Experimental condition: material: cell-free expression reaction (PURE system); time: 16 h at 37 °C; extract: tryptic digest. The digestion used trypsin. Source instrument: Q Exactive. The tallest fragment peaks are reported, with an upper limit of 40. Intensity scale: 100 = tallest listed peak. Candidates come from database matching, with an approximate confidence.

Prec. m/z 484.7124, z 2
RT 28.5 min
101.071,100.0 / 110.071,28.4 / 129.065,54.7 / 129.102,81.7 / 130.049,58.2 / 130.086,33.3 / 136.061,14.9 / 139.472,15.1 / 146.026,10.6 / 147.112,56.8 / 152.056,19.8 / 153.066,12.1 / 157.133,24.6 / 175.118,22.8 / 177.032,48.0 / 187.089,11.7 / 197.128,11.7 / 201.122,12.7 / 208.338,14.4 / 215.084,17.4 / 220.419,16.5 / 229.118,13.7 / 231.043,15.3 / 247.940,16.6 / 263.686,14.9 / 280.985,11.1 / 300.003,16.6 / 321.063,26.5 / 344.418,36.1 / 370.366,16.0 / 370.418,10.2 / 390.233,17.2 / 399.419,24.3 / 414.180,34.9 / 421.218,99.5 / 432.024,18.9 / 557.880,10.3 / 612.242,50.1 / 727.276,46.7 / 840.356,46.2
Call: GALDC[+119.0041]SGVK, 90%
Error: -0.1 ppm
Intensity explained: 41%
Bonds covered: 5 of 8
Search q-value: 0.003
Source protein: Small ribosomal subunit protein uS12 (rpsL, P0A7S5)
Location: 100-108
Observed mass: 967.410 Da
Order taken from the database: G1-A2, S6-V8
Assigned peaks:
| m/z | ion |
|---|---|
| 147.112 | y1 +K |
| 390.233 | y4 +SGV |
| 612.242 | y5 +C[+119.0041] |
| 727.276 | y6 +D |
| 840.356 | y7 +L |
| 129.065 | b2 +GA |
| 129.102 | y1-H2O |
| 130.086 | y1-NH3 |
| 101.071 | a2 |